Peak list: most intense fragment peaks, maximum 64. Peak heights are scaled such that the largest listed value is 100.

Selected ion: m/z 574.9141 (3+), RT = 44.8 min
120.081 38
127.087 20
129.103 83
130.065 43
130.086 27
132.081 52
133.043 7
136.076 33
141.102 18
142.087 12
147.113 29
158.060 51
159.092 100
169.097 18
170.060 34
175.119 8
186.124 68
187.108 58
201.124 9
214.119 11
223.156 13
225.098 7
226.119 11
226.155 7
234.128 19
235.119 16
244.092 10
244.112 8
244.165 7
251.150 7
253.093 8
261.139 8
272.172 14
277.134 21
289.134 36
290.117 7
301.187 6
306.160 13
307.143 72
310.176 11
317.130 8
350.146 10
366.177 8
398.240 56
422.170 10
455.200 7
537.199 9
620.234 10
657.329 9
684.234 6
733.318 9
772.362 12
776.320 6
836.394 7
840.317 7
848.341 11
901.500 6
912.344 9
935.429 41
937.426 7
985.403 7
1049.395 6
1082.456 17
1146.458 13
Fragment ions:
147.113	y1 +K
307.143	y2 +C[+57.0215]
422.170	y3 +D
537.199	y4 +D
684.234	y5 +M[+15.9949]
912.344	y7 +N[+0.9840]L
1049.395	y8 +H
1146.458	y9 +P
129.103	y1-H2O
130.086	y1-NH3
289.134	y2-H2O
290.117	y2-NH3
620.234	y5-CH4SO
733.318	y6-CH4SO
848.341	y7-CH4SO
985.403	y8-CH4SO
1082.456	y9-CH4SO
455.200	b7-NH3(2+)
306.160	a2
350.146	int(PHN[+0.9840])
366.177	int(HN[+0.9840]L)
120.081	F immonium
133.043	C(cam) immonium
159.092	W immonium
Assignment: WFDKPHN[+0.9840]LM[+15.9949]DDC[+57.0215]K (prob. 98%)
Theoretical neutral mass: 1721.7178 Da
Mass error: +1.6 ppm
Explained intensity: 42%
Cleavages seen: 8 of 12
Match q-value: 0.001
Neutral mass: 1721.720 Da

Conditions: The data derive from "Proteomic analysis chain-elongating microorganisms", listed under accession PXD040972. The enzyme used for digestion was trypsin. Mass spectrometer: Q Exactive. Fragmentation method: HCD.